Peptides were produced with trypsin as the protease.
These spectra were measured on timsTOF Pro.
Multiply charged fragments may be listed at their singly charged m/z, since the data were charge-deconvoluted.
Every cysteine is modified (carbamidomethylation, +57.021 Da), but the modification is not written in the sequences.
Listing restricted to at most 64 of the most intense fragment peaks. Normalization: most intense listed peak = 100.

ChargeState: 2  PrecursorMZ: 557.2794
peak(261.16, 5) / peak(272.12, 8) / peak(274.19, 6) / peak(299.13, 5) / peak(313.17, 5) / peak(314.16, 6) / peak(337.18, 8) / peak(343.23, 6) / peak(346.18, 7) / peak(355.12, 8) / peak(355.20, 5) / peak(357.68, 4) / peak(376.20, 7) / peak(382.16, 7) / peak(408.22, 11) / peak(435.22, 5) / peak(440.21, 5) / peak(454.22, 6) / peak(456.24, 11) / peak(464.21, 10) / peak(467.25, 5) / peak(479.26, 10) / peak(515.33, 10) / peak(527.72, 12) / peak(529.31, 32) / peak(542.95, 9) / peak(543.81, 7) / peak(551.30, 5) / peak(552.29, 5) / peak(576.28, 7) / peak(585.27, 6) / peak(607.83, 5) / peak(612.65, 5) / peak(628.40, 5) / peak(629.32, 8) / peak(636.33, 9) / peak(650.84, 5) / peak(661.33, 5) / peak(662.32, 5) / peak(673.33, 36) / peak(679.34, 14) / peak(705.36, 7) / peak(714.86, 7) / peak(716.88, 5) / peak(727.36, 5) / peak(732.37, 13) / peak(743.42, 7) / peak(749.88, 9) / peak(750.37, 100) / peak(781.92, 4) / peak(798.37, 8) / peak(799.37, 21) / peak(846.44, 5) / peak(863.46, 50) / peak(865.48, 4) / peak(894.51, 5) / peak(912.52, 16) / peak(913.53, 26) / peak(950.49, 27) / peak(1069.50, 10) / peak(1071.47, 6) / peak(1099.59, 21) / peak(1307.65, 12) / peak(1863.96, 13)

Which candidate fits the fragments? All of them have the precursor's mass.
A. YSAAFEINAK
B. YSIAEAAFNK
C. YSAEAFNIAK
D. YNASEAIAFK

The answer is YSIAEAAFNK, option B. Matching b and y ions: 2 for A, 8 for B, 2 for C and 1 for D.

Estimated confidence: 99%
Annotated peaks: 261.16 (y2 +NK), 408.22 (y3 +F), 479.26 (y4 +A), 679.34 (y6 +EA), 750.37 (y7 +A), 863.46 (y8 +I), 950.49 (y9 +S), 435.22 (b4), 661.33 (y6-H2O), 662.32 (y6-NH3), 732.37 (y7-H2O), 846.44 (y8-NH3), 346.18 (b3-H2O)